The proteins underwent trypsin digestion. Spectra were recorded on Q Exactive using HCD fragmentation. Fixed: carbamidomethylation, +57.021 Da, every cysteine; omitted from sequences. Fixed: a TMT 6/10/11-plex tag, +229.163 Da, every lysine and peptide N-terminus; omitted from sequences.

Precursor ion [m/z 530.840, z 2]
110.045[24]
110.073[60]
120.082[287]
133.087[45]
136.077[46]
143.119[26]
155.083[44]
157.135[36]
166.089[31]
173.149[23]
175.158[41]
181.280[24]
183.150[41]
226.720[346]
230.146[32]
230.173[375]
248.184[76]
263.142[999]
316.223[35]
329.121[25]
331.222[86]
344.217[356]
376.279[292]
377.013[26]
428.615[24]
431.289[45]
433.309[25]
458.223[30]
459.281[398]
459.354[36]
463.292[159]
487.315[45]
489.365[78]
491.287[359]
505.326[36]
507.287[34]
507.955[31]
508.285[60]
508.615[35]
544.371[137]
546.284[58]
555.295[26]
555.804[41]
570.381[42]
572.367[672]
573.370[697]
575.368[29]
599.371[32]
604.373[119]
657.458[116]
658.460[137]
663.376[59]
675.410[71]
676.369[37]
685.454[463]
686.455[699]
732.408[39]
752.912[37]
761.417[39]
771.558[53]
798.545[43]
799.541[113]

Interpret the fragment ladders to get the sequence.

At charge 2+, a precursor m/z of 530.840 gives a neutral mass of 1059.665 Da.

b ladder, read from the N-terminal end, beginning with a proton (1.007):
b1 331.222: +330.215 = T with the terminal +229.16
b2 459.281: +128.059 = Q
b3 572.367: +113.086 = L/I
b4 685.454: +113.087 = L/I
b5 798.545: +113.091 = L/I
Subtracting water and the last b ion from MH+: 244.12 = a mass that would fit F + P, or L/I + M

Reading, N- to C-terminus: TQLLL[244.12 Da] (unresolved stretches are given as masses). Read L as L or I.

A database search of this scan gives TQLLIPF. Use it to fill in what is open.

PF accounts for the 244.12 gap (calc. 244.121).
The peptide's calculated mass is 1059.653 Da.

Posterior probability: 99%
Assigned peaks: 263.142 y2; 572.367 b3; 685.454 b4; 459.281 b2; 230.173 whole tag; 120.082 immonium F; 544.371 a3; 657.458 a4; 331.222 b1; 431.289 a2; 798.545 b5; 166.089 y1